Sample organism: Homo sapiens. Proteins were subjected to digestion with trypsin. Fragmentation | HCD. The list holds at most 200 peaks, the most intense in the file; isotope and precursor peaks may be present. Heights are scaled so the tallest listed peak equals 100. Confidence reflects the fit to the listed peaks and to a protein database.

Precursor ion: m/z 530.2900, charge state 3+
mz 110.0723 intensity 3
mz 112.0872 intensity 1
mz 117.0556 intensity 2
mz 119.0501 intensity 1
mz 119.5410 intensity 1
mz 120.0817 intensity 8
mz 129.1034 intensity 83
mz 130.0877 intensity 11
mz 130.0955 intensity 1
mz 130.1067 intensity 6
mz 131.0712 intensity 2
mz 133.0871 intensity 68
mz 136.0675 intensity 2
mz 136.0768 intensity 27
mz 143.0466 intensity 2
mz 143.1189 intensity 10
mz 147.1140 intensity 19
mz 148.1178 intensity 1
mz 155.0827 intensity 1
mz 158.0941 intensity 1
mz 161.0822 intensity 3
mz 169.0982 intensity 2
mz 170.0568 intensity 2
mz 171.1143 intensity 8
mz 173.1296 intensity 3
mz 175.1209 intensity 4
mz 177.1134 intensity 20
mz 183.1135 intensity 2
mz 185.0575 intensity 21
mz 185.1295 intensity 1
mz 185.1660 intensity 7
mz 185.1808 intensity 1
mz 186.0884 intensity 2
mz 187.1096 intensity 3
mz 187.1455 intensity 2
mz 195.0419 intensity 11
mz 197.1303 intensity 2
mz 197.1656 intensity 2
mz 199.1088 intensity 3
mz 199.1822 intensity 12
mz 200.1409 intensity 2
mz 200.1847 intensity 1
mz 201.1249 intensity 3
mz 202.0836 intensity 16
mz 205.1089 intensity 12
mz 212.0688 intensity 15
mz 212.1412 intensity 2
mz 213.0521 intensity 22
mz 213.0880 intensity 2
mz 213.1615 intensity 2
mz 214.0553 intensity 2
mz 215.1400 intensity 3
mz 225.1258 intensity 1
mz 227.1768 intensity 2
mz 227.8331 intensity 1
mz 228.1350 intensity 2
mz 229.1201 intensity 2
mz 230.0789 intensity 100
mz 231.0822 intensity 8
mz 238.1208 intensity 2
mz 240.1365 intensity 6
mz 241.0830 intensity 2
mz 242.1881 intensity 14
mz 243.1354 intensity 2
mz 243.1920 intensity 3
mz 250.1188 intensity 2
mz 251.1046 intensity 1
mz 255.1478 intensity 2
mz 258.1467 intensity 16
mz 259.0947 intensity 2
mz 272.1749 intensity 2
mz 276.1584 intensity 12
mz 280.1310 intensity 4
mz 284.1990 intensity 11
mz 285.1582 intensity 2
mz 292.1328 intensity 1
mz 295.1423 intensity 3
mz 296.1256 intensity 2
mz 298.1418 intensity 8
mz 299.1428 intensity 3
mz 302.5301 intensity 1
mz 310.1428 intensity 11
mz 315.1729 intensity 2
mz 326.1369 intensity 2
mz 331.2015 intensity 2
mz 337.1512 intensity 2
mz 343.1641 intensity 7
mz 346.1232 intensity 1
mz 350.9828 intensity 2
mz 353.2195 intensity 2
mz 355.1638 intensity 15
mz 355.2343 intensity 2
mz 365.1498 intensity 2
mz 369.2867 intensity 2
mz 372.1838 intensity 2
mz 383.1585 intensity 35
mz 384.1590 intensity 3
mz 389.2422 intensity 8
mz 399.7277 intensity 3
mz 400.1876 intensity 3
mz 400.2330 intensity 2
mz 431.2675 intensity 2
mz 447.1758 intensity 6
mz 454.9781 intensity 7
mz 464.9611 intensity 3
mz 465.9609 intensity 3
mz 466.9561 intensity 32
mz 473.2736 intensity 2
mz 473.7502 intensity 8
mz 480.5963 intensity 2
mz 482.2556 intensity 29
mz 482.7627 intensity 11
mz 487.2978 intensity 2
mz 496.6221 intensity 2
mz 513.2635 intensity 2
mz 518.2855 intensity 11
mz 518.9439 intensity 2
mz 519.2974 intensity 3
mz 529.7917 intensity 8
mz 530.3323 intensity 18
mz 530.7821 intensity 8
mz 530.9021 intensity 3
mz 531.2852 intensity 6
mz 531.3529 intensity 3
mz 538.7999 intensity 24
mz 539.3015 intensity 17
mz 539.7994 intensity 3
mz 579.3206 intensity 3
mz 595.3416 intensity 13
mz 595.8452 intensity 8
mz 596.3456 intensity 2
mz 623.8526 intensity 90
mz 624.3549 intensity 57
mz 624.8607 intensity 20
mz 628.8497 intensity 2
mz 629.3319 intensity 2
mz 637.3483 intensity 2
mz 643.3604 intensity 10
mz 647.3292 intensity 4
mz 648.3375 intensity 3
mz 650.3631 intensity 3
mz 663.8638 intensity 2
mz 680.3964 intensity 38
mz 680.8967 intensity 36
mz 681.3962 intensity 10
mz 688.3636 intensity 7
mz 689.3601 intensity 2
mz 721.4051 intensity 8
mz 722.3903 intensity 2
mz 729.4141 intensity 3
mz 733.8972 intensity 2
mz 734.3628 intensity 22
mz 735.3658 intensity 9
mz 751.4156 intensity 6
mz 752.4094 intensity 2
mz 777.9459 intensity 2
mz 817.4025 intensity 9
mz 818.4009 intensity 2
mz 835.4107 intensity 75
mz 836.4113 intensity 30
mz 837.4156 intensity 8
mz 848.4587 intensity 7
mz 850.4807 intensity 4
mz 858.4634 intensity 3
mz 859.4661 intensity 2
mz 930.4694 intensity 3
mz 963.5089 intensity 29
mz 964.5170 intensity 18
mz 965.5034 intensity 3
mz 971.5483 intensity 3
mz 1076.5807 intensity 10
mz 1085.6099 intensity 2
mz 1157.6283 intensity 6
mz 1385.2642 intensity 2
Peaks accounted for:
  147.11 y1 +K
  276.16 y2 +E
  389.24 y3 +I
  518.29 y4 +E
  647.33 y5 +E
  734.36 y6 +S
  835.41 y7 +T
  963.51 y8 +K
  482.26 y8++
  538.80 y9++ +I
  595.34 y10++ +I
  623.85 y11++ +G
  680.40 y12++ +L
  230.08 b2 +DN
  343.16 b3 +L
  400.19 b4 +G
  129.10 y1-H2O
  130.09 y1-NH3
  258.15 y2-H2O
  817.40 y7-H2O
  212.07 b2-H2O
  213.05 b2-NH3
  326.14 b3-NH3
  383.16 b4-NH3
  202.08 a2
  143.12 internal LG-CO
  171.11 internal LG
  199.18 internal II-CO
  200.14 internal NL-CO
  215.14 internal EI-CO
  225.13 internal EI-H2O
  227.18 internal II
  228.14 internal NL
  241.08 internal EE-H2O
  242.19 internal IK
  243.14 internal EI
  259.09 internal EE
  284.20 internal LGI
  285.16 internal NLG
  447.18 internal TSEE
  130.11 y1-H2O isotope
  148.12 y1 isotope
  200.18 internal II-CO isotope
  214.06 b2-NH3 isotope
  231.08 b2 isotope
  243.19 internal IK isotope
  384.16 b4-NH3 isotope
  539.30 y9++ isotope
  539.80 y9++ 2nd isotope
  595.85 y10++ isotope
  596.35 y10++ 2nd isotope
  624.35 y11++ isotope
  624.86 y11++ 2nd isotope
  648.34 y5 isotope
  680.90 y12++ isotope
  681.40 y12++ 2nd isotope
  735.37 y6 isotope
  818.40 y7-H2O isotope
  836.41 y7 isotope
  837.42 y7 2nd isotope
  964.52 y8 isotope
Shortlist:
1. DNLGIIKTSEEIEK	99%
Mods: none; Calculated monoisotopic mass: 1587.8356 Da; Stretches of unproven order: D1-N2